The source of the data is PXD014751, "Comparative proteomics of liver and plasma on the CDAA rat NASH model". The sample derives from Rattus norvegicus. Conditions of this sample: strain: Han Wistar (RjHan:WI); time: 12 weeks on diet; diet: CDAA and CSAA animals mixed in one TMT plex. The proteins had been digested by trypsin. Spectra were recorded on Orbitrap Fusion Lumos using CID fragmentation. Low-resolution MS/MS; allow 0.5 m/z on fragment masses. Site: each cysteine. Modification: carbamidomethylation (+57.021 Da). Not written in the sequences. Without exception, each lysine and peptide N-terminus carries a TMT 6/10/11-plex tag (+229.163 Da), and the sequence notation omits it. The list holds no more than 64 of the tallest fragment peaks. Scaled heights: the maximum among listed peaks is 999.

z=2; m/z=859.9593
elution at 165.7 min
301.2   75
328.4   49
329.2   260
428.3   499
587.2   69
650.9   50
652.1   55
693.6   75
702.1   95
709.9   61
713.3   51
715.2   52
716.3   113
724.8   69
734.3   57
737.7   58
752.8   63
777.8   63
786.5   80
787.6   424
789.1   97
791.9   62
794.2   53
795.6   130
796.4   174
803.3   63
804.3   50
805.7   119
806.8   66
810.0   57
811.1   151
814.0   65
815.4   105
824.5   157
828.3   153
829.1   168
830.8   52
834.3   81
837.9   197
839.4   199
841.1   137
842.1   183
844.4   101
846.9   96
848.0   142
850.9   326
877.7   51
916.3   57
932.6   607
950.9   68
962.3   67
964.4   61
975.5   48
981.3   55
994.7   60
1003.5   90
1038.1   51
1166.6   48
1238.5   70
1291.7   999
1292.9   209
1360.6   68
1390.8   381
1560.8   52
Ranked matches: {"VVPFDSEEEVIAR": "98%"}
Mods: only the fixed ones | Chemical formula: C74[13C]4H124N17[15N]O25 | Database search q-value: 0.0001 | Source protein: 2-aminomuconic semialdehyde dehydrogenase (Aldh8a1, D3ZXY4) | Precursor neutral mass: 1717.904 Da | Residues whose order the peaks leave open: P3-D5, S6-E7, E9-V10, I11-R13
Fragment matches:
587.2: y5
716.3: y6
932.6: y8
1291.7: y11
1390.8: y12
329.2: b1
428.3: b2
787.6: b5
1003.5: b7
1360.6: b10
828.3: y7-NH3
301.2: a1
975.5: a7
850.9: precursor-H2O++